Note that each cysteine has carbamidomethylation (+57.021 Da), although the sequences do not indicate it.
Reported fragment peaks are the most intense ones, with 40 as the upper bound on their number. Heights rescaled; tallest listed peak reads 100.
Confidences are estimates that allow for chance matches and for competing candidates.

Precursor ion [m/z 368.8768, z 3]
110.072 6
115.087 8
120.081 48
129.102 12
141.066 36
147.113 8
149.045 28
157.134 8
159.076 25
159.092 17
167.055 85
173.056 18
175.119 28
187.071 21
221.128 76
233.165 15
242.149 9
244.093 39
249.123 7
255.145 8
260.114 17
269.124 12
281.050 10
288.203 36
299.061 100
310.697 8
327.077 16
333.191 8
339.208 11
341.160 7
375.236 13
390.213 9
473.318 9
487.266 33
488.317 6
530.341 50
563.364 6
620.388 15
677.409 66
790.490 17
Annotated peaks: y1 = 175.119; y2 = 288.203; y3 = 530.341; y4 = 677.409; y4++ = 339.208; y5 = 790.490; b2 = 187.071; b3 = 244.093; a2 = 159.076; internal-GAL = 242.149; Imm-F = 120.081
Putative IDs:
* ADGALFK(gg)IR: 0.99
Mods: a diglycine remnant of ubiquitin on K7
Chemical formula: C49H81N15O14
Error: -0.2 ppm
Bond coverage: 7 of 8
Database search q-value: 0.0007
Order taken from the database: A1-D2

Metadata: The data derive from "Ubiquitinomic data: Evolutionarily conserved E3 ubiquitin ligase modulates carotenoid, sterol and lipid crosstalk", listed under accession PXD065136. Sampled organism(s): Phaffia rhodozyma. Protease used: trypsin. The instrument was Q Exactive HF-X, and the fragmentation method was HCD.